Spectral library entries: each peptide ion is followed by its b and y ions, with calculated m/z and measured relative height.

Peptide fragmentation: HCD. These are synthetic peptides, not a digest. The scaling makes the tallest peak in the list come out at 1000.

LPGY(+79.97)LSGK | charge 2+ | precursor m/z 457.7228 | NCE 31
147.113 : 30 "y1"; 204.134 : 30 "y2"; 211.144 : 20 "b2"; 291.166 : 40 "y3"; 401.181 : 1000 "y7^2+"
404.250 : 20 "y4"; 511.195 : 50 "b4"; 647.280 : 30 "y5"; 704.302 : 240 "y6"; 801.354 : 200 "y7"

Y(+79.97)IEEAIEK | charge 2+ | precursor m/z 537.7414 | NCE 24
147.113 : 90 "y1"; 276.155 : 120 "y2"; 357.121 : 260 "b2"; 389.239 : 70 "y3"; 416.227 : 30 "y7^2+"
460.277 : 130 "y4"; 486.164 : 50 "b3"; 589.319 : 280 "y5"; 615.206 : 40 "b4"; 686.243 : 60 "b5"
718.362 : 1000 "y6"; 799.327 : 40 "b6"; 831.446 : 60 "y7"; 928.370 : 30 "b7"

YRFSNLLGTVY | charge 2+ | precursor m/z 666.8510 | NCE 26
182.081 : 608 "y1"; 281.150 : 863 "y2"; 320.172 : 78 "b2"; 382.197 : 59 "y3"; 391.203 : 157 "b6^2+"
439.219 : 196 "y4"; 447.745 : 529 "b7^2+"; 467.240 : 39 "b3"; 476.256 : 216 "b8^2+"; 526.780 : 647 "b9^2+"
552.303 : 78 "y5"; 576.314 : 118 "b10^2+"; 668.315 : 118 "b5"; 781.399 : 588 "b6"; 894.483 : 784 "b7"
951.505 : 373 "b8"; 1052.552 : 1000 "b9"; 1151.621 : 373 "b10"

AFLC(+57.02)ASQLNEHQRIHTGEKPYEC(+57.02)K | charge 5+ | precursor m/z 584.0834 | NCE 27
147.113 : 111 "y1"; 219.113 : 867 "b2"; 307.143 : 244 "y2"; 332.197 : 178 "b3"; 348.655 : 111 "y5^2+"
492.228 : 44 "b4"; 549.275 : 67 "y13^3+"; 556.258 : 67 "y9^2+"; 563.265 : 89 "b5"; 594.962 : 89 "y14^3+"
624.788 : 156 "y10^2+"; 637.976 : 67 "y15^3+"; 655.323 : 22 "b17^3+"; 675.990 : 289 "y16^3+"; 681.330 : 44 "y11^2+"
696.302 : 244 "y5"; 713.685 : 333 "y17^3+"; 756.371 : 200 "y18^3+"; 785.382 : 822 "y19^3+"; 809.061 : 1000 "y20^3+"
823.409 : 22 "y13^2+"; 824.397 : 22 "y6"; 862.404 : 533 "y21^3+"; 1010.461 : 44 "y8"; 1013.482 : 67 "y16^2+"
1070.024 : 22 "y17^2+"

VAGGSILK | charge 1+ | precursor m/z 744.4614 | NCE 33
147.113 : 439 "y1"; 171.113 : 153 "b2"; 228.134 : 122 "b3"; 260.197 : 1000 "y2"; 285.156 : 153 "b4"
372.188 : 653 "b5"; 373.281 : 367 "y3"; 460.313 : 194 "y4"; 485.272 : 979 "b6"; 517.334 : 163 "y5"
574.356 : 592 "y6"; 598.356 : 163 "b7"; 645.393 : 428 "y7"

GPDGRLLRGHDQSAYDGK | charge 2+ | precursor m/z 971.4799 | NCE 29
482.225 : 20 "y4"; 483.231 : 20 "b5"; 587.807 : 110 "b11^2+"; 730.871 : 20 "b14^2+"; 768.352 : 140 "y7"
812.403 : 30 "b15^2+"; 836.929 : 470 "y15^2+"; 865.500 : 20 "b8"; 869.916 : 1000 "b16^2+"; 883.379 : 20 "y8"
894.443 : 50 "y16^2+"; 898.427 : 60 "b17^2+"; 1077.460 : 20 "y10"; 1174.608 : 110 "b11"

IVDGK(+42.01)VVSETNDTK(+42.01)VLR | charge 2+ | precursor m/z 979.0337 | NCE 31
175.119 : 80 "y1"; 213.160 : 70 "b2"; 288.203 : 50 "y2"; 328.187 : 40 "b3"; 385.208 : 20 "b4"
387.271 : 40 "y3"; 555.314 : 190 "b5"; 557.377 : 30 "y4"; 654.382 : 110 "b6"; 658.425 : 200 "y5"
753.451 : 20 "b7"; 773.452 : 60 "y6"; 887.495 : 100 "y7"; 988.542 : 320 "y8"; 1117.585 : 230 "y9"
1204.617 : 1000 "y10"; 1303.685 : 880 "y11"; 1402.754 : 450 "y12"; 1572.859 : 30 "y13"; 1629.881 : 60 "y14"
1744.908 : 60 "y15"

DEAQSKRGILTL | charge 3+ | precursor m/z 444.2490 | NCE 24
132.102 : 760 "y1"; 233.150 : 240 "y2"; 245.077 : 470 "b2"; 316.114 : 90 "b3"; 444.287 : 460 "y8^2+"
493.257 : 50 "b9^2+"; 508.317 : 70 "y9^2+"; 543.835 : 1000 "y10^2+"; 549.799 : 320 "b10^2+"; 600.323 : 580 "b11^2+"
608.356 : 90 "y11^2+"

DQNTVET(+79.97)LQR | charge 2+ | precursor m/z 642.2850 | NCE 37
175.119 : 930 "y1"; 244.093 : 1000 "b2"; 303.178 : 380 "y2"; 416.262 : 360 "y3"; 825.387 : 310 "y6"

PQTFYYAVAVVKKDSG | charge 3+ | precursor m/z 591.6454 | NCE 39
163.071 : 50 "y2"; 226.119 : 760 "b2"; 317.182 : 80 "y6^2+"; 327.166 : 460 "b3"; 366.716 : 100 "y7^2+"
402.235 : 150 "y8^2+"; 406.193 : 740 "y4"; 451.769 : 60 "y9^2+"; 474.235 : 280 "b4"; 534.288 : 1000 "y5"
633.357 : 630 "y6"; 637.298 : 560 "b5"; 732.425 : 230 "y7"; 800.361 : 320 "b6"; 803.462 : 360 "y8"
871.398 : 190 "b7"; 902.531 : 100 "y9"; 973.568 : 110 "y10"; 1136.631 : 70 "y11"

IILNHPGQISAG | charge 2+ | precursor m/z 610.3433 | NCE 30
147.076 : 420 "y2"; 227.175 : 1000 "b2"; 234.108 : 290 "y3"; 340.259 : 70 "b3"; 347.193 : 50 "y4"
437.251 : 240 "b8^2+"; 493.793 : 70 "b9^2+"; 497.259 : 50 "y10^2+"; 537.309 : 110 "b10^2+"; 572.827 : 90 "b11^2+"
591.361 : 230 "b5"; 629.325 : 320 "y7"; 766.384 : 100 "y8"; 873.494 : 760 "b8"; 880.427 : 180 "y9"
986.578 : 430 "b9"; 993.511 : 920 "y10"; 1073.610 : 170 "b10"; 1106.595 : 110 "y11"

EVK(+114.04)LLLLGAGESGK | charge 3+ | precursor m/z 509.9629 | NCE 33
147.113 : 20 "y1"; 204.134 : 60 "y2"; 229.118 : 20 "b2"; 274.637 : 10 "y6^2+"; 291.166 : 180 "y3"
359.690 : 30 "y8^2+"; 420.209 : 30 "y4"; 471.256 : 20 "b3"; 477.230 : 230 "y5"; 548.267 : 160 "y6"
584.340 : 30 "b4"; 605.289 : 1000 "y7"; 697.424 : 80 "b5"; 718.373 : 280 "y8"; 810.508 : 110 "b6"
831.457 : 60 "y9"; 944.541 : 20 "y10"

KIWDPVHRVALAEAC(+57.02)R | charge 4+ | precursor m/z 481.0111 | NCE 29
175.119 : 130 "y1"; 203.597 : 30 "y3^2+"; 242.186 : 40 "b2"; 303.637 : 50 "y5^2+"; 320.676 : 20 "b5^2+"
335.150 : 120 "y2"; 360.179 : 10 "y6^2+"; 377.886 : 30 "b9^3+"; 394.877 : 130 "y10^3+"; 401.565 : 130 "b10^3+"
406.187 : 480 "y3"; 427.900 : 10 "y11^3+"; 428.266 : 20 "b3"; 439.259 : 100 "b11^3+"; 460.251 : 530 "y12^3+"
462.938 : 60 "b12^3+"; 498.593 : 30 "y13^3+"; 505.953 : 50 "b13^3+"; 516.791 : 20 "b8^2+"; 523.282 : 80 "y9^2+"
535.229 : 440 "y4"; 543.293 : 390 "b4"; 560.619 : 110 "y14^3+"; 566.325 : 20 "b9^2+"; 591.812 : 1000 "y10^2+"
598.314 : 110 "y15^3+"; 601.843 : 300 "b10^2+"; 606.266 : 280 "y5"; 640.345 : 60 "b5"; 641.346 : 170 "y11^2+"
658.385 : 220 "b11^2+"; 689.872 : 320 "y12^2+"; 693.904 : 150 "b12^2+"; 719.350 : 50 "y6"; 739.414 : 20 "b6"
747.386 : 130 "y13^2+"; 758.425 : 60 "b13^2+"; 790.388 : 20 "y7"; 840.425 : 60 "y14^2+"; 889.456 : 20 "y8"

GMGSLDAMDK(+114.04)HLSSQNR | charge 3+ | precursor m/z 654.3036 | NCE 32
175.119 : 160 "y1"; 189.069 : 250 "b2"; 246.091 : 110 "b3"; 289.162 : 70 "y2"; 333.123 : 70 "b4"
417.220 : 90 "y3"; 421.217 : 60 "y7^2+"; 504.252 : 260 "y4"; 542.286 : 340 "y8^2+"; 591.284 : 800 "y5"
599.800 : 210 "y9^2+"; 665.320 : 290 "y10^2+"; 700.839 : 670 "y11^2+"; 704.369 : 540 "y6"; 758.352 : 1000 "y12^2+"
814.894 : 350 "y13^2+"; 841.427 : 450 "y7"; 858.410 : 200 "y14^2+"; 886.921 : 800 "y15^2+"; 1083.565 : 130 "y8"
1198.592 : 150 "y9"; 1329.633 : 80 "y10"; 1400.670 : 40 "y11"; 1515.697 : 40 "y12"